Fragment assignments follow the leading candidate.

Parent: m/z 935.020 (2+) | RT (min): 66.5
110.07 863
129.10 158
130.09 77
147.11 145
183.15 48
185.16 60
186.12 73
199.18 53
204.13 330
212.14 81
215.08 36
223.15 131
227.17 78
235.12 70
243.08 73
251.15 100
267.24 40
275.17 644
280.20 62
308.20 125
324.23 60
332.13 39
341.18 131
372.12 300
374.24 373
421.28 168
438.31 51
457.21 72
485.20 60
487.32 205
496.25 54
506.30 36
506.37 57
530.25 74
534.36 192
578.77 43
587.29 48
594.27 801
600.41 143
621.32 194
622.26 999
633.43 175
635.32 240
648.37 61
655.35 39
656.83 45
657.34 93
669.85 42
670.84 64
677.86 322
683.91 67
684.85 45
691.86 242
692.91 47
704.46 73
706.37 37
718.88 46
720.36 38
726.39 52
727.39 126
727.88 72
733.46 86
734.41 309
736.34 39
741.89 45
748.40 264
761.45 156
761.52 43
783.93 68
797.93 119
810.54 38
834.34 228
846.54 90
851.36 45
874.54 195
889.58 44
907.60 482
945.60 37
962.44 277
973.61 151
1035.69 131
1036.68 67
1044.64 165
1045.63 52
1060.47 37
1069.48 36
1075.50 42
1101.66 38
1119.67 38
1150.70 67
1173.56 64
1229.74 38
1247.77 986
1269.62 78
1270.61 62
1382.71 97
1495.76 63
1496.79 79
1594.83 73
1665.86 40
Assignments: 147.11 (y1); 204.13 (y2); 275.17 (y3); 374.24 (y4); 487.32 (y5); 600.41 (y6); 810.54 (y8); 907.60 (y9); 1035.69 (y10); 1247.77 (y12); 692.91 (y13++); 243.08 (b2); 372.12 (b3); 485.20 (b4); 622.26 (b5); 834.34 (b7); 962.44 (b8); 530.25 (b9++); 578.77 (b10++); 1269.62 (b11); 635.32 (b11++); 1382.71 (b12); 691.86 (b12++); 748.40 (b13++); 797.93 (b14++); 129.10 (y1-H2O); 130.09 (y1-NH3); 186.12 (y2-H2O); 683.91 (y13-H2O++); 215.08 (a2); 457.21 (a4); 594.27 (a5); 199.18 (int. IL-CO); 223.15 (int. LH-CO); 227.17 (int. IL); 235.12 (int. HP); 251.15 (int. LH); 308.20 (int. PPI); 324.23 (int. PIL); 341.18 (int. PDK); 421.28 (int. PPIL); 534.36 (int. PPILL); 633.43 (int. PPILLV); 648.37 (int. PDKPPI); 110.07 (Imm-H)
Best match: [Gln->pyro-Glu]-QMELHPDKPPILLVAGK, probability 99%
Modifications: cyclisation to pyroglutamate on the N-terminus; Theoretical neutral mass: 1868.0230 Da; Share of listed intensity explained: 71%; Bond coverage: 14 of 16; Source protein: Unconventional myosin-VI (MYO6, Q9UM54); Location: 1214-1230; Organism: Homo sapiens; Neutral mass: 1868.025 Da

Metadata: Species sampled: Homo sapiens. The protease used was trypsin. Spectra were acquired by HCD fragmentation.